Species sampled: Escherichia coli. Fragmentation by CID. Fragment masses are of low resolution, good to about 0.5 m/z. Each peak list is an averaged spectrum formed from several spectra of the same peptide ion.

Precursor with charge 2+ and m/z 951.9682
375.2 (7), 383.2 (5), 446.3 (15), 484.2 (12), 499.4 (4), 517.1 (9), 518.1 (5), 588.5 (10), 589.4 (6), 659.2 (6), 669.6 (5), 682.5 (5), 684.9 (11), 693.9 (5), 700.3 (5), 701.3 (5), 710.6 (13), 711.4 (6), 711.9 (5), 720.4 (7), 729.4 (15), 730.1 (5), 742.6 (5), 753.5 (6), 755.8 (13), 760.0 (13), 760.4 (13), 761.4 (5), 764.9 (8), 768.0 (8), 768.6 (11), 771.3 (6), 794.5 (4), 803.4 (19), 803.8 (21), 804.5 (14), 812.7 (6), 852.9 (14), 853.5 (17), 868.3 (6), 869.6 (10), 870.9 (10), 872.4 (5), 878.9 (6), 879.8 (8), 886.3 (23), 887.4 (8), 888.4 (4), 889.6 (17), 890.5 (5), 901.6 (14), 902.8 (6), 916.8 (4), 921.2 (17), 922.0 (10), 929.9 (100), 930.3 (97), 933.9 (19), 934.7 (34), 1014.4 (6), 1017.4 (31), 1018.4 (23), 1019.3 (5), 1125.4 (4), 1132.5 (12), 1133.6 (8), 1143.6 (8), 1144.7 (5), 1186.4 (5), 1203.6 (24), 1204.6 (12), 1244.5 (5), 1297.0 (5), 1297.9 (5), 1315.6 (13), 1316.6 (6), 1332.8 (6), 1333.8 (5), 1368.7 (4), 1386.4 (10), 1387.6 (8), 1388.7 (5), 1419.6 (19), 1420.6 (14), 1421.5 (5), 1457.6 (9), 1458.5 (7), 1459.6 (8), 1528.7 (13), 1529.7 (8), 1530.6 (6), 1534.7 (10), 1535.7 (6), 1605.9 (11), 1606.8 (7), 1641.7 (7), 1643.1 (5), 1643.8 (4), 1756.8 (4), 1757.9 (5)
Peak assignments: 375.2 (y3 +LDK); 446.3 (y4 +A); 517.1 (y5 +A); 588.5 (y6 +A); 659.2 (y7 +A); 760.4 (y8 +T); 889.6 (y9 +E); 1017.4 (y10 +K); 1132.5 (y11 +D); 1203.6 (y12 +A); 1332.8 (y13 +E); 1419.6 (y14 +S); 710.6 (y14++); 1534.7 (y15 +D); 768.0 (y15++); 1605.9 (y16 +A); 803.4 (y16++); 852.9 (y17++ +V); 901.6 (y18++ +P); 484.2 (b5); 700.3 (b7 +SE); 771.3 (b8 +A); 886.3 (b9 +D); 1014.4 (b10 +K); 1143.6 (b11 +E); 1244.5 (b12 +T); 1315.6 (b13 +A); 1386.4 (b14 +A); 1457.6 (b15 +A); 729.4 (b15++); 1528.7 (b16 +A); 1641.7 (b17 +L); 1756.8 (b18 +D); 872.4 (y9-NH3); 753.5 (b8-H2O); 868.3 (b9-H2O); 1125.4 (b11-H2O); 1368.7 (b14-H2O); 761.4 (y8 13C); 887.4 (b9 13C); 890.5 (y9 13C); 1018.4 (y10 13C); 1133.6 (y11 13C); 1144.7 (b11 13C); 1204.6 (y12 13C); 1316.6 (b13 13C); 1333.8 (y13 13C); 1387.6 (b14 13C); 1420.6 (y14 13C); 1458.5 (b15 13C); 1529.7 (b16 13C); 1535.7 (y15 13C); 1606.8 (y16 13C); 1757.9 (b18 13C)
Best candidate: TPVADSEADKETAAAALDK
Estimated probability: 99%
Elemental formula: C79H131N21O33
Theoretical neutral mass: 1901.9218 Da
Explained intensity: 50%
Backbone bonds with an ion: 18 of 18